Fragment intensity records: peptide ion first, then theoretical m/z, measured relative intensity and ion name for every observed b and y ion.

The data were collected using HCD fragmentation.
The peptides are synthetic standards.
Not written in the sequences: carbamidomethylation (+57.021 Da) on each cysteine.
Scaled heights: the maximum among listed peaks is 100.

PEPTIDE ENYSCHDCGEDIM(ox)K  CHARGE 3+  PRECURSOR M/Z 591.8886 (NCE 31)
147.11	20	y_1
244.09	16	b_2
294.15	27	y_2
407.23	21	y_3
434.68	2	y_7++
522.26	20	y_4
560.72	32	y_9++
640.74	48	y_10++
651.30	6	y_5
684.25	100	y_11++
708.32	27	y_6
765.79	46	y_12++
814.28	3	b_13++
822.81	9	y_13++
868.35	13	y_7
983.38	16	y_8
1120.44	5	y_9

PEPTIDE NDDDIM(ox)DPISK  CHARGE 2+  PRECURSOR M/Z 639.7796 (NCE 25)
147.11	16	y_1
230.08	65	b_2
234.14	40	y_2
345.10	17	b_3
347.23	3	y_3
410.22	4	y_7++
444.28	55	y_4
460.13	42	b_4
467.73	2	y_8++
525.24	5	y_9++
559.31	39	y_5
573.22	14	b_5
582.76	9	y_10++
706.34	100	y_6
720.25	7	b_6
819.43	33	y_7
835.28	11	b_7
934.46	38	y_8
1045.41	5	b_9
1049.48	77	y_9
1132.45	3	b_10
1164.51	10	y_10

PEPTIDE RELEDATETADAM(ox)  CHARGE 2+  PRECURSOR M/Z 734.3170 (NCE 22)
166.05	100	y_1
237.09	74	y_2
352.12	54	y_3
423.15	25	y_4
523.24	11	b_9++
524.20	44	y_5
528.28	12	b_4
616.28	51	b_11++
643.30	17	b_5
651.79	25	b_12++
653.24	16	y_6
714.34	23	b_6
754.29	13	y_7
815.39	31	b_7
825.33	4	y_8
944.43	58	b_8
1045.48	37	b_9
1116.52	62	b_10
1231.54	65	b_11
1302.58	68	b_12

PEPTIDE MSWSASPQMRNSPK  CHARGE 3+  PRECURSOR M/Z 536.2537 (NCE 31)
147.11	6	y_1
219.08	17	b_2
244.17	13	y_2
331.20	2	y_3
405.16	2	b_3
445.24	1	y_4
479.25	35	y_8++
522.77	29	y_9++
558.28	35	y_10++
601.34	3	y_5
601.80	100	y_11++
694.84	50	y_12++
732.38	3	y_6
738.36	46	y_13++
860.44	2	y_7
957.49	17	y_8
1044.53	7	y_9
1115.56	4	y_10
1202.59	6	y_11

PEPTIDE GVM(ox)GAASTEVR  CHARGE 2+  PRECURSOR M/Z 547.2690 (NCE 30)
157.10	23	b_2
175.12	7	y_1
274.19	16	y_2
304.13	28	b_3
361.15	5	b_4
403.23	4	y_3
432.19	8	b_5
469.22	42	y_9++
503.23	3	b_6
504.28	12	y_4
518.76	2	y_10++
591.31	40	y_5
662.35	73	y_6
733.38	22	y_7
790.41	100	y_8
937.44	15	y_9

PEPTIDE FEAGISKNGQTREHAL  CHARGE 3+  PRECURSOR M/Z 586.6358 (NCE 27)
132.10	4	y_1
203.14	5	y_2
277.12	39	b_2
340.20	1	y_3
348.16	6	b_3
405.18	2	b_4
513.26	2	y_9++
577.31	7	y_10++
620.82	24	y_11++
677.37	7	y_12++
705.88	30	y_13++
709.85	2	b_13++
726.39	1	y_6
733.39	4	b_7
741.39	100	y_14++
778.38	11	b_14++
805.92	19	y_15++
813.90	3	b_15++
911.47	3	y_8
1025.51	4	y_9

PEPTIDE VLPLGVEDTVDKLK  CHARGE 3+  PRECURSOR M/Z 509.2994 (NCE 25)
213.16	11	b_2
503.32	1	y_4
552.30	6	y_10++
608.84	4	y_11++
657.37	100	y_12++
713.91	2	y_13++
947.50	1	y_8
1103.59	3	y_10

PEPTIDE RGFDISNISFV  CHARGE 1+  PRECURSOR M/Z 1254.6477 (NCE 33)
361.20	6	b_3
476.23	100	b_4
589.31	3	b_5
676.34	4	b_6
790.38	9	b_7
903.47	4	b_8
990.50	4	b_9
1137.57	7	b_10

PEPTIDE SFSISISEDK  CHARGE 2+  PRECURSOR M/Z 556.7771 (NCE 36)
147.11	12	y_1
235.11	56	b_2
262.14	43	y_2
322.14	21	b_3
391.18	13	y_3
478.21	80	y_4
591.30	24	y_5
678.33	100	y_6
791.41	26	y_7
878.45	85	y_8

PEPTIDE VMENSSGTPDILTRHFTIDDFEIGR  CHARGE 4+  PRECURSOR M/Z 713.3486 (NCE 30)
175.12	3	y_1
231.12	21	b_2
345.22	8	y_3
360.16	2	b_3
474.27	2	y_4
611.66	2	y_15+++
621.34	14	y_5
682.35	38	y_17+++
716.04	6	y_18+++
735.04	2	y_19+++
736.36	11	y_6
753.38	2	y_12++
764.05	5	y_20+++
793.06	7	y_21+++
803.90	12	y_13++
831.08	10	y_22+++
851.39	17	y_7
860.44	26	y_14++
874.09	11	y_23+++
916.99	21	y_15++
917.77	5	y_24+++
964.47	7	y_8
974.50	15	y_16++
1023.03	100	y_17++
1065.52	12	y_9
1073.55	8	y_18++
1102.06	23	y_19++
1145.58	20	y_20++
1189.09	16	y_21++
1212.59	2	y_10

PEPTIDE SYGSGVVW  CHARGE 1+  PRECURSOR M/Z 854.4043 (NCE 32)
205.10	81	y_1
251.10	50	b_2
304.17	100	y_2
308.12	38	b_3
395.16	15	b_4
452.18	51	b_5
551.25	82	b_6
604.31	9	y_6
650.31	15	b_7

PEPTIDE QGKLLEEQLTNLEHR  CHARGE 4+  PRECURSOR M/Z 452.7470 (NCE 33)
156.59	7	y_2++
175.12	58	y_1
186.09	2	b_2
277.66	8	y_4++
312.18	100	y_2
314.18	4	b_3
334.68	17	y_5++
385.20	42	y_6++
399.72	7	b_7++
427.27	5	b_4
441.22	82	y_3
441.74	20	y_7++
463.75	4	b_8++
505.77	3	y_8++
520.29	9	b_9++
540.35	4	b_5
554.30	56	y_4
634.82	2	y_10++
668.35	68	y_5
691.36	3	y_11++
747.90	2	y_12++
769.40	59	y_6
798.44	10	b_7
840.46	3	y_14++
882.48	17	y_7
926.49	3	b_8
1010.54	4	y_8

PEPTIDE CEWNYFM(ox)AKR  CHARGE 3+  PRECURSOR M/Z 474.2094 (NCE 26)
175.12	14	y_1
261.15	5	y_4++
290.08	45	b_2
303.21	2	y_2
334.68	15	y_5++
374.25	14	y_3
416.21	31	y_6++
473.23	50	y_7++
476.16	8	b_3
521.29	27	y_4
566.27	100	y_8++
590.20	10	b_4
630.80	15	y_9++
668.35	22	y_5
753.27	13	b_5
831.42	17	y_6
945.46	9	y_7

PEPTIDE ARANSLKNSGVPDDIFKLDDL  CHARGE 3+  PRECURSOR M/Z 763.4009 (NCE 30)
132.10	13	y_1
228.15	4	b_2
247.13	10	y_2
428.24	23	b_8++
471.76	10	b_9++
500.26	26	b_5
549.80	46	b_11++
595.80	47	y_10++
598.33	9	b_12++
603.33	26	y_5
613.34	83	b_6
655.84	6	b_13++
713.36	17	b_14++
717.36	6	y_13++
741.44	44	b_7
750.40	31	y_6
769.90	13	b_15++
843.43	12	b_16++
855.48	13	b_8
863.49	10	y_7
907.48	7	b_17++
942.51	8	b_9
978.51	12	y_8
999.53	13	b_10
1093.54	11	y_9
1098.60	42	b_11
1190.59	100	y_10